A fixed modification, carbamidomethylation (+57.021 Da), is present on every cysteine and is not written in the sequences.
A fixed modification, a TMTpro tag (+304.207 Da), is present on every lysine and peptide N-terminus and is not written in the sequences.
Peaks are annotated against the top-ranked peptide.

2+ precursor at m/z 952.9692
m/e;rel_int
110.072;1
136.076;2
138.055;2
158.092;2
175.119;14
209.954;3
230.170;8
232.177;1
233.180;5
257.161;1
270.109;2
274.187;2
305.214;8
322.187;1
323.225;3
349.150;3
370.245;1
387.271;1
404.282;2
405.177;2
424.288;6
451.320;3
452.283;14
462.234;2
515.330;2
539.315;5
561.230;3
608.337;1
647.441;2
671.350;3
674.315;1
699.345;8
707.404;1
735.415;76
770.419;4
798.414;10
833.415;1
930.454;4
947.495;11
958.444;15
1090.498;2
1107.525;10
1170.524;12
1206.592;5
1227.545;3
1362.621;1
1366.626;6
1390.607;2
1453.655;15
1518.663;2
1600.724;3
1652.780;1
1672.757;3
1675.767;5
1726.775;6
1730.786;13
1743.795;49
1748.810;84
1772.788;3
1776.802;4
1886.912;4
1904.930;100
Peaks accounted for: 175.119 = y1 | 274.187 = y2 | 387.271 = y3 | 515.330 = y4 | 735.415 = y6 | 947.495 = y8 | 1107.525 = y9 | 1206.592 = y10 | 1366.626 = y11 | 1453.655 = y12 | 452.283 = b1 | 539.315 = b2 | 699.345 = b3 | 798.414 = b4 | 958.444 = b5 | 1170.524 = b7 | 1227.545 = b8 | 1390.607 = b9 | 1518.663 = b10 | 158.092 = y1-NH3 | 257.161 = y2-NH3 | 370.245 = y3-NH3 | 833.415 = y7-NH3 | 1090.498 = y9-NH3 | 424.288 = a1 | 671.350 = a3 | 770.419 = a4 | 930.454 = a5 | 1362.621 = a9 | 1904.930 = parent | 270.109 = int(PDG) | 349.150 = int(GYQ) | 462.234 = int(GYQL) | 561.230 = int(PDGYQ) | 674.315 = int(PDGYQL) | 136.076 = imm Y | 305.214 = intact tag
First choice: FSCVCPDGYQLVR
Confidence: 0.99
Elemental formula: C77[13C]7H130N20[15N]2O24S2
Monoisotopic mass: 1903.9245 Da
Mass error: -0.4 ppm
Share of listed intensity explained: 63%
Bond coverage: 11 of 12
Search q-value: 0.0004
Protein match: EGF-containing fibulin-like extracellular matrix protein 1 isoform X1 (EFEMP1, A0A9F5IRI0)
Precursor neutral mass: 1903.924 Da
Order not shown by the fragments: P6-D7

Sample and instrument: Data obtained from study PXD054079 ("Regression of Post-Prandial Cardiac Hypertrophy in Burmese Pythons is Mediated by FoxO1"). Origin (species): Python bivittatus. The protease here was trypsin. Instrument = Q Exactive HF-X. Charge deconvolution was applied to those fragments whose charge was readable.